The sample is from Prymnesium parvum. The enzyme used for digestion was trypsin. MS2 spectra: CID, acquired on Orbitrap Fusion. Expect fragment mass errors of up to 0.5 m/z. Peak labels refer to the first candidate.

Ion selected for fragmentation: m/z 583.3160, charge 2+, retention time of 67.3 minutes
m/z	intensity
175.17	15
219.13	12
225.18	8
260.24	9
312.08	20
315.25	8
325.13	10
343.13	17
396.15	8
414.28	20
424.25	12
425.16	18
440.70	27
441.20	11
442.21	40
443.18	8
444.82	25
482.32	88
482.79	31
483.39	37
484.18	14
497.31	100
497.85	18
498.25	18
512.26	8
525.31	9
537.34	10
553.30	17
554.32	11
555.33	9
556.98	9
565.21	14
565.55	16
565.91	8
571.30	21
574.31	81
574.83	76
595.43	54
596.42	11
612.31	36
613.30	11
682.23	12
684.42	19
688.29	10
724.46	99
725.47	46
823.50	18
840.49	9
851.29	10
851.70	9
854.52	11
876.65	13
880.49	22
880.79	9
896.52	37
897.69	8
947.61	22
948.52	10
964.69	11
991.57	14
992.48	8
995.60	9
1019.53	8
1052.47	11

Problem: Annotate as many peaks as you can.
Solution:
* 175.17 = y1 +R
* 312.08 = y2 +H
* 425.16 = y3 +L
* 482.32 = y4 +G
* 595.43 = y5 +L
* 724.46 = y6 +E
* 823.50 = y7 +V
* 880.49 = y8 +G
* 497.31 = y9^2 +L
* 343.13 = b4
* 442.21 = b5 +V
* 571.30 = b6 +E
* 684.42 = b7 +L
* 854.52 = b9 +GL
* 991.57 = b10 +H
* 325.13 = b4-H2O
* 424.25 = b5-H2O
* 553.30 = b6-H2O
* 315.25 = a4
* 414.28 = a5
* 574.31 = precursor-H2O^2
* 443.18 = b5 M+1
* 596.42 = y5 M+1
* 725.47 = y6 M+1
* 992.48 = b10 M+1

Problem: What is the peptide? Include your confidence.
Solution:
- GDLGVELGLHR | 0.99